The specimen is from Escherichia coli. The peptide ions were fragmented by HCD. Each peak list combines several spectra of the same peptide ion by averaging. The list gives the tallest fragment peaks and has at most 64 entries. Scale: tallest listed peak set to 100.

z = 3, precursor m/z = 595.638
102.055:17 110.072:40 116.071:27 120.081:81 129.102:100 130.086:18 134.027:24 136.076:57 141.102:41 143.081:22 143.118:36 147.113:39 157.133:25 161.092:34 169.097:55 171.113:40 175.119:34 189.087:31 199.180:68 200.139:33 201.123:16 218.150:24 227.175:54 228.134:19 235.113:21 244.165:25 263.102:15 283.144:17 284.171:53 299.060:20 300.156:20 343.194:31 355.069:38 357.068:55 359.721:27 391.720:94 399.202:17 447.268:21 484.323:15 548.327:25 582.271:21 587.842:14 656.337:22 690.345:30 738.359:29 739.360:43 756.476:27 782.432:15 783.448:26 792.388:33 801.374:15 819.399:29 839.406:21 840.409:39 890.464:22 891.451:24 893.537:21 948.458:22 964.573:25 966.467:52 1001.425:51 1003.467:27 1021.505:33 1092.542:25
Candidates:
- FDEGKLPTDPHLM[Oxidation]LR [0.99]
Modifications: oxidation on M13
Calculated monoisotopic mass: 1783.8927 Da
Matched intensity: 22%
Bonds covered: 6 of 14
Order not fixed by the main ion series: F1-D2, E3-L6, P7-D9, L12-L14
Ion assignments:
y6^2: 391.720
immonium F: 120.081
immonium H: 110.072
y1: 175.119
y5^2: 343.194
b6: 690.345
y6-CH4SO^2: 359.721
b9: 1003.467
y4: 548.327
immonium E: 102.055
y4-CH4SO: 484.323
b2: 263.102
y6: 782.432